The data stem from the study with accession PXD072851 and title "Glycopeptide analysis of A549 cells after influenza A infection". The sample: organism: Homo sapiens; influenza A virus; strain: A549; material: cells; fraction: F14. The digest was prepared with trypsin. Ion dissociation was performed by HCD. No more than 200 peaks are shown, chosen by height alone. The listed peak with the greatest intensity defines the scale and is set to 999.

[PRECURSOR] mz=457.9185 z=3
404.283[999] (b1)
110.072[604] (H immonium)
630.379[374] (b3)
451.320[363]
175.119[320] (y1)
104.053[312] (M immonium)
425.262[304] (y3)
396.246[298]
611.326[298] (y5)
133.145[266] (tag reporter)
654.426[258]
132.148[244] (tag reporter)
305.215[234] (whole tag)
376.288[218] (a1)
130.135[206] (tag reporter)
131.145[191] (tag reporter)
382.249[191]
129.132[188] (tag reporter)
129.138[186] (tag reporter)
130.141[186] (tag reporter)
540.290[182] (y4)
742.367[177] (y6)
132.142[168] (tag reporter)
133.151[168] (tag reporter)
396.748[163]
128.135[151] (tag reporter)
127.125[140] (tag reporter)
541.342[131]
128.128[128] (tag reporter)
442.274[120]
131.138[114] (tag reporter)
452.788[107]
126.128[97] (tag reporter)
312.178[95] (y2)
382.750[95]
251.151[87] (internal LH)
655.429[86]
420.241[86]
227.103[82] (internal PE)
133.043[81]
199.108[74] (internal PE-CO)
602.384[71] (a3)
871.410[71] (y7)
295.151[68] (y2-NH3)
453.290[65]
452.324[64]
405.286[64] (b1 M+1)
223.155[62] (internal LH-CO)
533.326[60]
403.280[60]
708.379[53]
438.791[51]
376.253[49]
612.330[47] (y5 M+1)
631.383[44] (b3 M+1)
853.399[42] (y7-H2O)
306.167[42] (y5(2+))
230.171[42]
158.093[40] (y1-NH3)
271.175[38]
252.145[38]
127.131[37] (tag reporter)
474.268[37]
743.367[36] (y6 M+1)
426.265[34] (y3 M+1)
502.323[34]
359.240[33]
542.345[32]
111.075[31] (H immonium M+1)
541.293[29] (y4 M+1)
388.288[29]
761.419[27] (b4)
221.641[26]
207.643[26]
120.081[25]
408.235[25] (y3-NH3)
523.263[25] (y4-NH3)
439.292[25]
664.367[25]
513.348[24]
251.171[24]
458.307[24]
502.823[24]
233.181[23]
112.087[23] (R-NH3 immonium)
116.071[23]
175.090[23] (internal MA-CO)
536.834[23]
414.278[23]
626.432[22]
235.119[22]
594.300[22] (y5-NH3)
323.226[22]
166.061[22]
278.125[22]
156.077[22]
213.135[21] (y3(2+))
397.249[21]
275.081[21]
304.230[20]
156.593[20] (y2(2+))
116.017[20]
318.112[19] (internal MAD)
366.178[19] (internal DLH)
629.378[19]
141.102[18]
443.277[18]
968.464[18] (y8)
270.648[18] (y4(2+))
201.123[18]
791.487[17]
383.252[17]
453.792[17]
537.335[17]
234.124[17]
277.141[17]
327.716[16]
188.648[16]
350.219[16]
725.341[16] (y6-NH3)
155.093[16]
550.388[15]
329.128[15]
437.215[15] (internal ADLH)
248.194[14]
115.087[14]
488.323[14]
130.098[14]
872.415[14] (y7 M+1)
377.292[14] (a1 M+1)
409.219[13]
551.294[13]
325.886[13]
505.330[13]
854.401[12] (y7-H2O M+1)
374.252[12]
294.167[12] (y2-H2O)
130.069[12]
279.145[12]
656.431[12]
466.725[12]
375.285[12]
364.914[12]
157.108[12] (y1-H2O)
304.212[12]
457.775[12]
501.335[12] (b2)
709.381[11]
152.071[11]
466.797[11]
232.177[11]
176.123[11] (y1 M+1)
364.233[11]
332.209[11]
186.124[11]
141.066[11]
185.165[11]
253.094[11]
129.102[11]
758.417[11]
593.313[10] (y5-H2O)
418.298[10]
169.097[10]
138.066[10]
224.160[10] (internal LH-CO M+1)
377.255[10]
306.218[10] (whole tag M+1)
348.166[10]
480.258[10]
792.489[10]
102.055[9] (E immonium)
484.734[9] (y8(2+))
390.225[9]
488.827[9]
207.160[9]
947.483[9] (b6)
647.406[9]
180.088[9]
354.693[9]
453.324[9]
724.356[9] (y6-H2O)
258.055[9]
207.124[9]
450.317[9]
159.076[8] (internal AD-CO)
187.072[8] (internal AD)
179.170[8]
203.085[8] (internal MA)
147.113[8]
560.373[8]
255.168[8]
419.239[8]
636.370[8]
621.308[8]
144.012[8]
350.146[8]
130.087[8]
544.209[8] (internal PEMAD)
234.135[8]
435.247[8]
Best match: [+304.2071]-VPEMADLHR [very strong, 99%]
Modified residues: a TMTpro tag on the N-terminus; Formula: C53[13C]7H99N15[15N]2O17S; Monoisotopic mass: 1370.7301 Da; Precursor error: +2.6 ppm; Intensity explained: 66%; Backbone bonds with an ion: 8 of 8; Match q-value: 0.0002; Protein: Superkiller complex protein 2 (SKIC2, Q15477); Species: Homo sapiens; Neutral mass: 1370.734 Da; Order not fixed by the main ion series: none